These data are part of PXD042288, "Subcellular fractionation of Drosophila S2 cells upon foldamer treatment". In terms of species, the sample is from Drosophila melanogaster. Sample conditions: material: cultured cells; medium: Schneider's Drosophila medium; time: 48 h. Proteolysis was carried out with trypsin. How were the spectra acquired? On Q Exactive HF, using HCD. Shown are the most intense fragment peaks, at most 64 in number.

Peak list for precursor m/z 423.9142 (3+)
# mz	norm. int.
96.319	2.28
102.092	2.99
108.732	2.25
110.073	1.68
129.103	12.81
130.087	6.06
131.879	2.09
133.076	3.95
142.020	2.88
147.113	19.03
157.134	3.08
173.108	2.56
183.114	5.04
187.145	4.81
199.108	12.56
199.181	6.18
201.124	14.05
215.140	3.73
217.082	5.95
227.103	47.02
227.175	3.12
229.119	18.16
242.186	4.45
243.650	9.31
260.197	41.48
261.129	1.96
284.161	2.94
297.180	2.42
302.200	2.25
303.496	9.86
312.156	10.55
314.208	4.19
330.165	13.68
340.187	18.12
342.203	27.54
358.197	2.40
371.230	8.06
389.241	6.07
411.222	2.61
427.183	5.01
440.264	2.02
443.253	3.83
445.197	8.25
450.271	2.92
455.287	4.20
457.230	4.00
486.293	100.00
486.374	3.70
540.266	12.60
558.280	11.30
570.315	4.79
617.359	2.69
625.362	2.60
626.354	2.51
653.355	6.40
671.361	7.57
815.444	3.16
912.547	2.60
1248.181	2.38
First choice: LDILDTLPEIK [near certain]
Modifications: none | Monoisotopic mass: 1268.7228 Da | Error: -1.6 ppm | Matched intensity: 79%
Identified fragments: 147.113 (y1); 260.197 (y2); 389.241 (y3); 486.293 (y4); 243.650 (y4 2+); 815.444 (y7); 229.119 (b2); 342.203 (b3); 455.287 (b4); 570.315 (b5); 671.361 (b6); 129.103 (y1-H2O); 130.087 (y1-NH3); 242.186 (y2-H2O); 371.230 (y3-H2O); 653.355 (b6-H2O); 201.124 (a2); 314.208 (a3); 187.145 (int TL-CO); 199.108 (int PE-CO); 199.181 (int IL-CO); 215.140 (int TL); 217.082 (int DT); 227.103 (int PE); 227.175 (int IL); 312.156 (int LDT-H2O); 330.165 (int LDT); 340.187 (int LPE); 443.253 (int ILDT); 457.230 (int DILD)